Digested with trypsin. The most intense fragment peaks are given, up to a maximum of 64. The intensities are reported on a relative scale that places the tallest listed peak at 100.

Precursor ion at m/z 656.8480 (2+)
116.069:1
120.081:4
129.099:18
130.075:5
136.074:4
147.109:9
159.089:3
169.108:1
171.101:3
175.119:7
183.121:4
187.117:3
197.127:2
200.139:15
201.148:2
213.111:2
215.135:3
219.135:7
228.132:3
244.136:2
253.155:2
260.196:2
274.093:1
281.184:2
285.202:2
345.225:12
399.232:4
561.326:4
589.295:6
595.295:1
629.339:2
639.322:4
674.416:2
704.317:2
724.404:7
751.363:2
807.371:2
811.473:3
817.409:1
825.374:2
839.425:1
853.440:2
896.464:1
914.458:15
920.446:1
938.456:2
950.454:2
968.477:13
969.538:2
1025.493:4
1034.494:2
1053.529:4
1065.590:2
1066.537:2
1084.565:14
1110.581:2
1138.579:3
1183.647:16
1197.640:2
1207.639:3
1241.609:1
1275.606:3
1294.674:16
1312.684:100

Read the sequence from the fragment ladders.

A neutral mass of 1311.681 Da follows from the precursor at m/z 656.8480 with charge 2+.

y series, read from the C-terminus, beginning at water plus a proton (19.018):
y1 175.119: +156.101 = R
y3 345.225: +170.106 = a gap that could be A + V, or G + L/I
y5 589.295: +244.070 = a gap that could be D + E, or M(+15.99) + P
y6 704.317: +115.022 = D
y7 817.409: +113.092 = L/I
y8 914.458: +97.049 = P
y10 1183.647: +269.189 = a gap that could be L/I + R
Whole peptide (MH+) minus the last y ion: 129.04 = E

b series, N-terminal residue first, counted from a proton (1.007):
b(n) 399.232: +398.225 = a gap that this step does not resolve
b(n) 724.404: +325.172 = a gap that this step does not resolve
b(n) 853.440: +129.036 = E
b(n) 968.477: +115.037 = D
b(n) 1025.493: +57.016 = G
b(n) 1138.579: +113.086 = L/I
Taking water and the last b ion from MH+ leaves 156.10 = R

So far the sequence reads E[gap 269.189]PLDEDGLR, with masses in place of the unread parts. Leu and Ile weigh the same, so both are written L.

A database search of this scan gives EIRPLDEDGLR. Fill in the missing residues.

- IR: calculated 269.185, observed 269.189
Its calculated mass is 1311.678 Da, and the precursor gives 1311.681.

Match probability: 99%
Peak annotations: 1312.684 is precursor, 1183.647 is y10, 914.458 is y8, 968.477 is b8, 345.225 is y3, 724.404 is b6, 175.119 is y1, 589.295 is y5, 1053.529 is y9-NH3, 399.232 is b3, 1025.493 is b9, 1138.579 is b10, 950.454 is b8-H2O, 853.440 is b7, 704.317 is y6, 1110.581 is a10, 817.409 is y7